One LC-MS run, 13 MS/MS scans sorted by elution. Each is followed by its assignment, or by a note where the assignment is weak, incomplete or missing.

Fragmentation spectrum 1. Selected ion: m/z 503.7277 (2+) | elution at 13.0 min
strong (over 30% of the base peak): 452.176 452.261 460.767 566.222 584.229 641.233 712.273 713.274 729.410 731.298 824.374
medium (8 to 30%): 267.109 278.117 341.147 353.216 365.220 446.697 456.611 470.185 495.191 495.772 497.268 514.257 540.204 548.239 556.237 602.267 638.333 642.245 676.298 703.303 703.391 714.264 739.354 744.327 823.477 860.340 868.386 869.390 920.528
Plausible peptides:
* HEMENAFK isolated at M+1, speculative, 35%
* other, fair, 65%
Fragment ions: b2 = 267.11, y3 = 365.22, b5 = 641.23, b6 = 712.27, b6 13C = 713.27, y6 = 739.35, y7 = 868.39, y7 13C = 869.39

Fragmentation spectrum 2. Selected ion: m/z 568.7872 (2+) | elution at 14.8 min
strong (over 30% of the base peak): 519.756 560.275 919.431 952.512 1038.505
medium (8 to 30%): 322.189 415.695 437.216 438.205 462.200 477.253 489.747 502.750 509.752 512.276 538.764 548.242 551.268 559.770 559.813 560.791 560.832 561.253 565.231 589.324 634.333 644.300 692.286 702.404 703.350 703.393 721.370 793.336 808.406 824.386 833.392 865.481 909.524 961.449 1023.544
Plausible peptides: no reliable match

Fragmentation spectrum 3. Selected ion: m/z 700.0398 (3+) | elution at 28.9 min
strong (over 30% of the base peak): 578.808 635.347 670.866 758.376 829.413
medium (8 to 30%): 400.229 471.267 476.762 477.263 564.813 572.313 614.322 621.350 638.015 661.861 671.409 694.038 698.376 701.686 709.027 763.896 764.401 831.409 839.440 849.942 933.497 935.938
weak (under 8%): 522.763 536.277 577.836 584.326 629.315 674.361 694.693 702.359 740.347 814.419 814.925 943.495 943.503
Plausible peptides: not identified

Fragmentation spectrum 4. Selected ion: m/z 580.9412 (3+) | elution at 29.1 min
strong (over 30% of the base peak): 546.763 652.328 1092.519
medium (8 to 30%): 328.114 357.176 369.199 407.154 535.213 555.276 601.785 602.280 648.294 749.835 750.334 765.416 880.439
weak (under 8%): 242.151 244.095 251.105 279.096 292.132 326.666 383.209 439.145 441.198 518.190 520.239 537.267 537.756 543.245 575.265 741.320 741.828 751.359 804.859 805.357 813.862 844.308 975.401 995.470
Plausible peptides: not identified
Some peaks fit a peptide that may have been co-isolated: IQDYQPDDLPWHGR (3+), giving b2 = 242.15, b3 = 357.18, y3 = 369.20, b4 = 520.24, y4 = 555.28, y5 = 652.33, y6 = 765.42, y7 = 880.44, b8 = 975.40, y8 = 995.47, y9 = 1092.52

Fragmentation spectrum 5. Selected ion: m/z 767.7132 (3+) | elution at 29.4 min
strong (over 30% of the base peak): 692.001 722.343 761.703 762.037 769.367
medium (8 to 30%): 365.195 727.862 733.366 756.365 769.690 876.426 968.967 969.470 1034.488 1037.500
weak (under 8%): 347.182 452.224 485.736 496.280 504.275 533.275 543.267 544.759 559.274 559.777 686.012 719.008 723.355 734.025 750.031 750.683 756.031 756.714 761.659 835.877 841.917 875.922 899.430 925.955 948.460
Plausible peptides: no reliable match

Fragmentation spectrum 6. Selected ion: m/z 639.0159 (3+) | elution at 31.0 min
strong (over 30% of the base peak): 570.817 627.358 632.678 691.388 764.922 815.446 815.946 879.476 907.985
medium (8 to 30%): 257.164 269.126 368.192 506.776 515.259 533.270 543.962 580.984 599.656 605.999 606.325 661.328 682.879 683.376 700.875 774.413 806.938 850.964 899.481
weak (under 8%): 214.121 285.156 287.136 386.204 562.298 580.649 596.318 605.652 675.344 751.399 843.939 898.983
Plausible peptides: not identified
Some peaks fit a peptide that may have been co-isolated: VGGATFQIPMQIRPDRK (3+), giving b3 = 214.12, b4 = 285.16, b5 = 386.20, b6 = 533.27, b7 = 661.33, b8 = 774.41

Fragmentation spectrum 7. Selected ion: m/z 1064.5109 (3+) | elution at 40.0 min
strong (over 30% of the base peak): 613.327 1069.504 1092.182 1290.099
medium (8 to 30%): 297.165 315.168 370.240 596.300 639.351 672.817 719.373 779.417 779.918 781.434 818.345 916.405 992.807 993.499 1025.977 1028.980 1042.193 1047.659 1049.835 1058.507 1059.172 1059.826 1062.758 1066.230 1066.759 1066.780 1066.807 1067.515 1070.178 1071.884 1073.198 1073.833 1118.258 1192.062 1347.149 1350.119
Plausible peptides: unknown

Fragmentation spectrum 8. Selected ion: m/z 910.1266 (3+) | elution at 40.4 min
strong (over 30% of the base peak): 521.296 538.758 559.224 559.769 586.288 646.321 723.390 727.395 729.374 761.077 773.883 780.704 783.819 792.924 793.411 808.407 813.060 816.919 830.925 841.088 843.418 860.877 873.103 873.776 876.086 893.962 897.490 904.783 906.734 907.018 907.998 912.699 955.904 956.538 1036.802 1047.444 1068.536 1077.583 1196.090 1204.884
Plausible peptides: unidentified

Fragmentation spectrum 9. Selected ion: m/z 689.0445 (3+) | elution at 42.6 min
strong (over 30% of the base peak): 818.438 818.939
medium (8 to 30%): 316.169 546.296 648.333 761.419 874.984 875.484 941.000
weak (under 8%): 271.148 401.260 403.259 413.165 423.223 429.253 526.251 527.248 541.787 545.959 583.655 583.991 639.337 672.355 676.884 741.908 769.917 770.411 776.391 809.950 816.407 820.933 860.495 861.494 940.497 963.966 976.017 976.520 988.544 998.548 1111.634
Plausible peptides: no confident match
Some peaks fit a peptide that may have been co-isolated: LAMLPGEEIIHVLPQEFK (3+), giving b3 = 316.17, y3 = 423.22, b4 = 429.25, y5 = 648.33, y6 = 761.42

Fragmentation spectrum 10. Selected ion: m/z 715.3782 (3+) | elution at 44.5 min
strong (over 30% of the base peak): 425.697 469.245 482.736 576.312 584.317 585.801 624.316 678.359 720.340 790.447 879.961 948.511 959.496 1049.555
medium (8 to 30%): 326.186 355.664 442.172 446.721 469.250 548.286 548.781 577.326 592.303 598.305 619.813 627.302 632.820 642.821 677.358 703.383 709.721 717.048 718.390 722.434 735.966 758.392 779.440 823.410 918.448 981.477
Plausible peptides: no peptide assigned
Some peaks fit a peptide that may have been co-isolated: TAHPM[+15.9949]GVLSALTSALTAFNPK (3+), giving y5 = 576.31, y6 = 677.36, y7 = 790.45, b8 = 823.41, y9 = 948.51, b10 = 981.48, y10 = 1049.56

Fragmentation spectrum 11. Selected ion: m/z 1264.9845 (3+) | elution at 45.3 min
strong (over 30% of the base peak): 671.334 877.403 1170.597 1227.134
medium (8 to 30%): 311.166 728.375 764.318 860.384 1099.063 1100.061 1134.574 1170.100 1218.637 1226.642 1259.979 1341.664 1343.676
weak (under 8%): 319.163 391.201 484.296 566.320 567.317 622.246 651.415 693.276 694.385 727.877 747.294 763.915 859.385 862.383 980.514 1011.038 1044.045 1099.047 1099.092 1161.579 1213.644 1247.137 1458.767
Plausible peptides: no confident match

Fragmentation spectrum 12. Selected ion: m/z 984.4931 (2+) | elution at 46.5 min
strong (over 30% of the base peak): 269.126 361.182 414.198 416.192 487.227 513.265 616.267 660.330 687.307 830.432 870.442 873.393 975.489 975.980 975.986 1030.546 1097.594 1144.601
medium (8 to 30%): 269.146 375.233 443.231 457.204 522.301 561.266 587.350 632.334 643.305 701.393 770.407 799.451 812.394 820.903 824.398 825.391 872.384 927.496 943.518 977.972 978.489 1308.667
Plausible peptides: unassigned
Some peaks fit a peptide that may have been co-isolated: LDVNAFYNSIENLIDAR (2+), giving y3 = 361.18, b5 = 513.27, y5 = 587.35, y6 = 701.39, y7 = 830.43, y8 = 943.52, y9 = 1030.55, y10 = 1144.60

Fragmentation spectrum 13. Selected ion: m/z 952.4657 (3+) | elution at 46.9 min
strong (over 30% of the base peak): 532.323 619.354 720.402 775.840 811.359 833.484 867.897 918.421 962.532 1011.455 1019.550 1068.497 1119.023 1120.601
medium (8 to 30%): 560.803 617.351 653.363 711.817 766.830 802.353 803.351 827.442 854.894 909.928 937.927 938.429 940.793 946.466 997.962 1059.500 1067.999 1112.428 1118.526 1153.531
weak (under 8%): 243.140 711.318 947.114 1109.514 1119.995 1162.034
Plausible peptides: no confident match
Some peaks fit a peptide that may have been co-isolated: DWDDLHDNTPVIEAITGEITSPLFR (3+), giving y4 = 532.32, y5 = 619.35, y6 = 720.40, y7 = 833.48, y8 = 962.53, y9 = 1019.55, b9 = 1112.43, y10 = 1120.60

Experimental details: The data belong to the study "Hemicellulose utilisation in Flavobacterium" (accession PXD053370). The sample was taken from Flavobacterium sp. F52. Cultures harvested at mid-late growth, lysed by boiling in LDS buffer, single SDS-PAGE gel band excised, reduced/alkylated, trypsin digested; nanoLC-ESI-MS/MS on Orbitrap Fusion, 60 min gradient, 25 cm column; MaxQuant LFQ. Conditions of this sample: strain: DSM2064 (UW101); material: whole cells; medium: minimal A medium with xyloglucan. enzyme=trypsin. Instrument for these spectra: Orbitrap Fusion.